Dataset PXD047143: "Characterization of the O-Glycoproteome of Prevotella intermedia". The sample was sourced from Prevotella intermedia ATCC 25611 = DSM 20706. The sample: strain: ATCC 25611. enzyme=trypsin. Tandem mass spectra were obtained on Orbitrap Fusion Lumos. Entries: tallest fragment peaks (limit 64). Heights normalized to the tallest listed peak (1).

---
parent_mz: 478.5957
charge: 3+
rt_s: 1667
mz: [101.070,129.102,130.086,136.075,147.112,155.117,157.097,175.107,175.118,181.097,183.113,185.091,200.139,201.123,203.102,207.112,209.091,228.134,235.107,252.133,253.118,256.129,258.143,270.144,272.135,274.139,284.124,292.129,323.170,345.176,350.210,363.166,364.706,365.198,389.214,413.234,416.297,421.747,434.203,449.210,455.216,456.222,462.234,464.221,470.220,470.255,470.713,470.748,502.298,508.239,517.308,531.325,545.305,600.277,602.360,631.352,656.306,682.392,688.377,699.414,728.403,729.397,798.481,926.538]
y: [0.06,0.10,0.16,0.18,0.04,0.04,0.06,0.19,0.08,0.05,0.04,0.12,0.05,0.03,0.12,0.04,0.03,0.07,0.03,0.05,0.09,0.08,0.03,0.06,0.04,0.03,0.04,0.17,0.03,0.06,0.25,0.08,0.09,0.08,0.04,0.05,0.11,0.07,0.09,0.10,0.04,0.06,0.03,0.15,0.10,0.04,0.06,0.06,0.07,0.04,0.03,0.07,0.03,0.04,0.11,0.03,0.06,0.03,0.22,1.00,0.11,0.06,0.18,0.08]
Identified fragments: 101.070 Q immonium; 136.075 Y immonium; 175.107 a2; 175.118 y1; 185.091 b2-H2O; 200.139 y3-NH3++; 203.102 b2; 207.112 internal AY-CO; 228.134 internal QV; 235.107 internal AY; 256.129 b3-H2O; 274.139 b3; 284.124 internal PAD; 292.129 internal YQ; 345.176 b4; 350.210 y6++; 363.166 internal AYQ; 416.297 y3; 434.203 internal AAYQ; 462.234 internal AYQV; 508.239 b5; 531.325 y4; 545.305 y9++; 602.360 y5; 682.392 y6-NH3; 699.414 y6; 798.481 y7; 926.538 y8
First choice: TTAAYQVPADIKR
P(correct): 0.99
Mods: none
Molecular formula: C63H104N18O20
Monoisotopic mass: 1432.7674 Da
Explained intensity: 59%
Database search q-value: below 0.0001
Neutral mass: 1432.765 Da
Residues whose order the peaks leave open: I11-K12